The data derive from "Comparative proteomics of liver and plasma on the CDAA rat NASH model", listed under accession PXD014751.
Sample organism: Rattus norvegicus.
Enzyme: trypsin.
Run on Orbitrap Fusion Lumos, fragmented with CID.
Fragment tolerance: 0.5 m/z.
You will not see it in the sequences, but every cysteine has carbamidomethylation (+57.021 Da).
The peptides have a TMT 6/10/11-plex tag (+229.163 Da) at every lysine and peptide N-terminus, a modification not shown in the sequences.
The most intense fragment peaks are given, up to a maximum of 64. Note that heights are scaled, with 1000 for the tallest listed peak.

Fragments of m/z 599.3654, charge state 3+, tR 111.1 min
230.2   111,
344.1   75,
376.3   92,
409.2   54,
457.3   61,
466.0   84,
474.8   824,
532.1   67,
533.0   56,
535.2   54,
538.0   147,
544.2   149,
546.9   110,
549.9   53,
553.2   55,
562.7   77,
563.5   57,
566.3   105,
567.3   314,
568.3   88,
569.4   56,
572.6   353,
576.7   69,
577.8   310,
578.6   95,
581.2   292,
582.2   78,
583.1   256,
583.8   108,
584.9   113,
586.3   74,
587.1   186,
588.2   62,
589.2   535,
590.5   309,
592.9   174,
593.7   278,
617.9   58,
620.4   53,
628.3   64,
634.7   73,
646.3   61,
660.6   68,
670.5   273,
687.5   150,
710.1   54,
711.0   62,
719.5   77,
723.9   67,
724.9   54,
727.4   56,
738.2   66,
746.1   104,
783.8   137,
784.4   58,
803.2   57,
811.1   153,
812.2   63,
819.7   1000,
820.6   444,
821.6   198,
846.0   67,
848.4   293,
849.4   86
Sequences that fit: {"NIYIDKNTK": "98%"}
Modifications: only the fixed ones
Molecular formula: C73[13C]12H141N16[15N]3O22
Theoretical neutral mass: 1795.0812 Da
Backbone bonds with an ion: 6 of 8
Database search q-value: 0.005
Precursor neutral mass: 1795.074 Da
Residues the ladder does not order: I4-D5, K6-N7
Peak assignments:
  474.8 y(4)(2+)
  589.2 y(6)(2+)
  848.4 b(5)
  593.7 prec-H2O(3+)
  670.5 y(7)(2+)
  376.3 y(1)
  849.4 b(5) 13C
  466.0 y(4)-H2O(2+)
  344.1 b(1)
  660.6 b(7)(2+)
  711.0 b(8)(2+)
  457.3 b(2)
  620.4 b(3)